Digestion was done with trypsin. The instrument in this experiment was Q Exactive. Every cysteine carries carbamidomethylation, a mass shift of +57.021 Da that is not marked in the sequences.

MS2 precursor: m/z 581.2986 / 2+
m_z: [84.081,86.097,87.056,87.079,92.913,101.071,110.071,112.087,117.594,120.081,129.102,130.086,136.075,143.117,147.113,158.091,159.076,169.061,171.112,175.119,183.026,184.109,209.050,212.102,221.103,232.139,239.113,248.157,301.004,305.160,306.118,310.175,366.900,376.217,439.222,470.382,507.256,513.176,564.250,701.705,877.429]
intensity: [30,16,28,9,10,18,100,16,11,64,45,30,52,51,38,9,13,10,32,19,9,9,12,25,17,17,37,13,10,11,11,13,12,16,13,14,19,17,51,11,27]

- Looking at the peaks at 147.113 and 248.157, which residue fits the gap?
  Gap of 101.044 observed, consistent with residue mass 101.048 for threonine (T).

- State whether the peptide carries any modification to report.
  No, nothing to report.

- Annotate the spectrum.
  147.113,y1 +K
248.157,y2 +T
376.217,y4 +GA
507.256,y5 +M
877.429,y9
439.222,y9 2+
171.112,b2 +AV
129.102,y1-H2O
130.086,y1-NH3
143.117,a2
84.081,immonium K-NH3
87.056,immonium N

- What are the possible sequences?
  #1 AVNPSSVMGATK [firm]

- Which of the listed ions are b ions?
  b2.

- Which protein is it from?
  Putative polysaccharide biosynthesis protein EpsC (epsC, A0A0K2GFY8), residues 428 to 439.